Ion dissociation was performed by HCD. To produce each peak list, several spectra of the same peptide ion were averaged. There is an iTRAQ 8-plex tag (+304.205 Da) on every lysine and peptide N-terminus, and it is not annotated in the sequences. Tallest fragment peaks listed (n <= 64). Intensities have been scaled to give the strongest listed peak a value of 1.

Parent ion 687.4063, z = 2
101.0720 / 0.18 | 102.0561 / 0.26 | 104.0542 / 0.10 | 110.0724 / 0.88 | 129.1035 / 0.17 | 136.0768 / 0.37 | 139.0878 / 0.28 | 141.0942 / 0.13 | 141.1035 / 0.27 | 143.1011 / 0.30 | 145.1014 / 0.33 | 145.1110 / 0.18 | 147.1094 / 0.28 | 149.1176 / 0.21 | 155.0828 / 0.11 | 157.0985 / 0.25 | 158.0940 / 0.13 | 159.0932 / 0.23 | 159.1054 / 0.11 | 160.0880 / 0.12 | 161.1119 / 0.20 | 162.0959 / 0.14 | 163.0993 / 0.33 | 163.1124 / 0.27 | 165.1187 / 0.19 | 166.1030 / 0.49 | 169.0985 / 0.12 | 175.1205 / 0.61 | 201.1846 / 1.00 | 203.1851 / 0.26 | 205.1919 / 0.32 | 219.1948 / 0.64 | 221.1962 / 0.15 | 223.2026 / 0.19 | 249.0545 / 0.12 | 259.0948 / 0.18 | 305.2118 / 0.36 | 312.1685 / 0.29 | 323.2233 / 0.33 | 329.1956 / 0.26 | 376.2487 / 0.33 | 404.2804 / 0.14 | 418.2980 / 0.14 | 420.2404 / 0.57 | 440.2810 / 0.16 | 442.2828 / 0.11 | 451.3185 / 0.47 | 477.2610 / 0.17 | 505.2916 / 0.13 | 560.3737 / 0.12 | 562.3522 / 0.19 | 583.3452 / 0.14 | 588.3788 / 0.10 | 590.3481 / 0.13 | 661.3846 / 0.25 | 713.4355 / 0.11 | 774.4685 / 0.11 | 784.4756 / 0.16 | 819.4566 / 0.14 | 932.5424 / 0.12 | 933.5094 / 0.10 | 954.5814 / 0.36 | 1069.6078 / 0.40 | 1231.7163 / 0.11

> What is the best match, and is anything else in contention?
DGIASAILPGR
Conf.: firm

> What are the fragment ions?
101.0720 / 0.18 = unassigned | 102.0561 / 0.26 = unassigned | 104.0542 / 0.10 = unassigned | 110.0724 / 0.88 = unassigned | 129.1035 / 0.17 = unassigned | 136.0768 / 0.37 = unassigned | 139.0878 / 0.28 = unassigned | 141.0942 / 0.13 = unassigned | 141.1035 / 0.27 = unassigned | 143.1011 / 0.30 = unassigned | 145.1014 / 0.33 = unassigned | 145.1110 / 0.18 = unassigned | 147.1094 / 0.28 = unassigned | 149.1176 / 0.21 = unassigned | 155.0828 / 0.11 = unassigned | 157.0985 / 0.25 = unassigned | 158.0940 / 0.13 = y1-NH3 | 159.0932 / 0.23 = unassigned | 159.1054 / 0.11 = unassigned | 160.0880 / 0.12 = unassigned | 161.1119 / 0.20 = unassigned | 162.0959 / 0.14 = unassigned | 163.0993 / 0.33 = unassigned | 163.1124 / 0.27 = unassigned | 165.1187 / 0.19 = unassigned | 166.1030 / 0.49 = unassigned | 169.0985 / 0.12 = unassigned | 175.1205 / 0.61 = y1 | 201.1846 / 1.00 = unassigned | 203.1851 / 0.26 = unassigned | 205.1919 / 0.32 = unassigned | 219.1948 / 0.64 = unassigned | 221.1962 / 0.15 = unassigned | 223.2026 / 0.19 = unassigned | 249.0545 / 0.12 = unassigned | 259.0948 / 0.18 = unassigned | 305.2118 / 0.36 = intact tag | 312.1685 / 0.29 = y3-NH3 | 323.2233 / 0.33 = unassigned | 329.1956 / 0.26 = y3 | 376.2487 / 0.33 = unassigned | 404.2804 / 0.14 = unassigned | 418.2980 / 0.14 = unassigned | 420.2404 / 0.57 = b1 | 440.2810 / 0.16 = y9-H2O 2+ | 442.2828 / 0.11 = y4 | 451.3185 / 0.47 = unassigned | 477.2610 / 0.17 = b2 | 505.2916 / 0.13 = unassigned | 560.3737 / 0.12 = unassigned | 562.3522 / 0.19 = a3 | 583.3452 / 0.14 = unassigned | 588.3788 / 0.10 = unassigned | 590.3481 / 0.13 = b3 | 661.3846 / 0.25 = b4 | 713.4355 / 0.11 = y7 | 774.4685 / 0.11 = unassigned | 784.4756 / 0.16 = y8 | 819.4566 / 0.14 = b6 | 932.5424 / 0.12 = b7 | 933.5094 / 0.10 = unassigned | 954.5814 / 0.36 = y10 | 1069.6078 / 0.40 = unassigned | 1231.7163 / 0.11 = unassigned

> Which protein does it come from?
Dihydrofolate synthase/folylpolyglutamate synthase (folC, P08192), residues 279 to 289.